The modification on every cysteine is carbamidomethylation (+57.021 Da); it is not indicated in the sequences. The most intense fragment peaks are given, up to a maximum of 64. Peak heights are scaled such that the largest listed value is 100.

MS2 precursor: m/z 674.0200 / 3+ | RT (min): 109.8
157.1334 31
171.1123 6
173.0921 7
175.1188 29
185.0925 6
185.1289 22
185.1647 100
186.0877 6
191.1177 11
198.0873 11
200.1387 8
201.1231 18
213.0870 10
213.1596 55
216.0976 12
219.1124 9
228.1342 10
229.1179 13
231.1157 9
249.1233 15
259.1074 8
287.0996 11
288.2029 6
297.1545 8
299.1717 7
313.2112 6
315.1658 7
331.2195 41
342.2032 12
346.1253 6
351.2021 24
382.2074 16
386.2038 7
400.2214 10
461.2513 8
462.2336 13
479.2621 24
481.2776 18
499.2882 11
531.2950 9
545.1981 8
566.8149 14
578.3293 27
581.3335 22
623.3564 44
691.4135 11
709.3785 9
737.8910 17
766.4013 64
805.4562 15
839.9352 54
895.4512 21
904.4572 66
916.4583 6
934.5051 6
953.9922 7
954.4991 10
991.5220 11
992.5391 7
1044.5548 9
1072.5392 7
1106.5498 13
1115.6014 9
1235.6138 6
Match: LVEFGGGDIAGGQLLFDRR
Confidence in the match: 90%
PTMs: none
Formula: C90H142N26O27
Theoretical neutral mass: 2019.0538 Da
Share of listed intensity explained: 62%
Source protein: Glutathione import ATP-binding protein GsiA (SPO2813, Q5LPN5)
Taxon: Ruegeria pomeroyi
Peaks accounted for: 185.1647 a2+, 904.4572 y17++, 766.4013 y15++, 213.1596 b2+, 839.9352 y16++, 623.3564 y11++, 331.2195 y2+, 157.1334 IA-CO internal, 175.1188 y1+, 185.1289 IA internal, 895.4512 y17-H2O++, 201.1231 VE-CO internal, 737.8910 y14++, 566.8149 y10++, 229.1179 VE internal, 342.2032 b3+, 287.0996 GGGD internal, 954.4991 y18++ M+1, 709.3785 y13++, 1044.5548 y9-NH3+, 1115.6014 y10-NH3+, 531.2950 y9++, 299.1717 GQL internal, 953.9922 y18++, 313.2112 y2-H2O+, 186.0877 GQ internal

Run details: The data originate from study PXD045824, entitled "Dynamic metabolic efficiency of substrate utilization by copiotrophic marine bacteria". Organisms in this study: Alteromonas macleodii and Ruegeria pomeroyi DSS-3. The sample: strain: DSS-3; material: cells; medium: acetate. Enzymatic digestion was performed using trypsin. The instrument used was Orbitrap Fusion.